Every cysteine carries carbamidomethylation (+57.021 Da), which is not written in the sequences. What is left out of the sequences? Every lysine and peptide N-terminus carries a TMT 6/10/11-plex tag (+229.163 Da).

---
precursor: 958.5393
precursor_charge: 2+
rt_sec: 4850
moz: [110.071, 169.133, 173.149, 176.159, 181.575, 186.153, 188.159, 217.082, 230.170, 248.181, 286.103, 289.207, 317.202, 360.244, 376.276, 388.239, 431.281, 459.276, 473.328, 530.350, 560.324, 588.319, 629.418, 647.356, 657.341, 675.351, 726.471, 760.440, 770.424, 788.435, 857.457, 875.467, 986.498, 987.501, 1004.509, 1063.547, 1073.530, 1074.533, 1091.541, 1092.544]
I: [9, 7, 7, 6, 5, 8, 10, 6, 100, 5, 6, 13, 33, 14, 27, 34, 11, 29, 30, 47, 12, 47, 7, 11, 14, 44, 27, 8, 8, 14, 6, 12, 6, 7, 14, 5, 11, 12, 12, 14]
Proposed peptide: SAAESISESVPVGPK
ID confidence: 99%
Calculated mass: 1915.0668 Da | Precursor error: -1.4 ppm | Explained intensity: 91% | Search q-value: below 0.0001 | Source protein: Ubiquitin carboxyl-terminal hydrolase 5 (Usp5, P56399) | Location: 779-793 | Residues the ladder does not order: none
Peak assignments: y1 (376.276), y2 (473.328), y3 (530.350), y4 (629.418), y5 (726.471), b1 (317.202), b2 (388.239), b3 (459.276), b4 (588.319), b5 (675.351), b6 (788.435), b7 (875.467), b8 (1004.509), b9 (1091.541), b5-H2O (657.341), b6-H2O (770.424), b7-H2O (857.457), b8-H2O (986.498), b9-H2O (1073.530), a1 (289.207), a2 (360.244), a3 (431.281), a4 (560.324), a5 (647.356), a6 (760.440), a9 (1063.547), int. ES (217.082), cleaved tag (230.170), b8-H2O 13C (987.501), b9-H2O 13C (1074.533), b9 13C (1092.544)

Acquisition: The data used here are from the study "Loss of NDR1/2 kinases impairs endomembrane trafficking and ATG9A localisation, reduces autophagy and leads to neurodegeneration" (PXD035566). The sample analysed here came from Mus musculus. Recorded for this sample: strain: C57BL/6J background; material: hippocampus; time: postnatal day 20; extract: total proteome (phospho-enrichment flow-through), high-pH reversed-phase fraction; tmt mix: 5 control and 5 Ndr1/2 double knockout hippocampi; fraction: high-pH fraction 4. The digesting enzyme was trypsin. Precursors were fragmented using HCD; instrument: Orbitrap Eclipse.